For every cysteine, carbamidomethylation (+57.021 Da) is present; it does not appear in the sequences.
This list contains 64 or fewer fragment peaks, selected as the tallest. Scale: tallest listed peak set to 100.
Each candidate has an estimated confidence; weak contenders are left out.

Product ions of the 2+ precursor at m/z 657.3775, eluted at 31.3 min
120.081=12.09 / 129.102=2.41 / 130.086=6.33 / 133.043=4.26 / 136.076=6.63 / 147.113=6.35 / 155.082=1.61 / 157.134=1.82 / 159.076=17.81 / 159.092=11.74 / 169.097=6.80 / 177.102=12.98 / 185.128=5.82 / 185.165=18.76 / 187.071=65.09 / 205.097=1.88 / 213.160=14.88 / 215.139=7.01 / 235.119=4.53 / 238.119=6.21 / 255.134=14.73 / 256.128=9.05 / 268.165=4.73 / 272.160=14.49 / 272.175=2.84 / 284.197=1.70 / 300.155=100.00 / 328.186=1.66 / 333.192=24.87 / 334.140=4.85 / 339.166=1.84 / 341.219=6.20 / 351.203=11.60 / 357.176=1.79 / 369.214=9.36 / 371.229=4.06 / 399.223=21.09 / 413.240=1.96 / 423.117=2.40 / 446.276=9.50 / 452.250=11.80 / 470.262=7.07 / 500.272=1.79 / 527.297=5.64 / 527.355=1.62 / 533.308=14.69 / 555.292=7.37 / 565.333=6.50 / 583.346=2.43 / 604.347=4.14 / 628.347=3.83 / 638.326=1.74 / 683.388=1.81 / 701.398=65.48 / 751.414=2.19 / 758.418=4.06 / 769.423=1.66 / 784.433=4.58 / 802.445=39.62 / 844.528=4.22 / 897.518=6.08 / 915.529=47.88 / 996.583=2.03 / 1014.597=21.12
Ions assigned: 147.113 y1 +K | 333.192 y2 +W | 446.276 y3 +L | 533.308 y4 +S | 604.347 y5 +A | 701.398 y6 +P | 351.203 y6 2+ | 802.445 y7 +T | 915.529 y8 +L | 1014.597 y9 +V | 187.071 b2 +DA | 300.155 b3 +L | 399.223 b4 +V | 129.102 y1-H2O | 130.086 y1-NH3 | 683.388 y6-H2O | 784.433 y7-H2O | 897.518 y8-H2O | 996.583 y9-H2O | 159.076 a2 | 272.160 a3 | 371.229 a4 | 157.134 AL-CO internal | 169.097 PA internal | 185.128 AL internal | 185.165 LV-CO internal | 213.160 LV internal | 215.139 LT internal | 238.119 PAS-H2O internal | 256.128 PAS internal | 284.197 ALV internal | 357.176 TPAS internal | 369.214 PASL internal | 555.292 PASLW internal | 159.092 W immonium
Shortlist:
  DALVLTPASLWK, secure, 99%
Modified residues: none
Chemical formula: C62H100N14O17
Theoretical neutral mass: 1312.7391 Da
Share of listed intensity explained: 81%

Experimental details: Source species: Homo sapiens. The sample: material: sputum. Proteins were proteolysed with trypsin. The mass spectrometer used for acquisition was Q Exactive HF.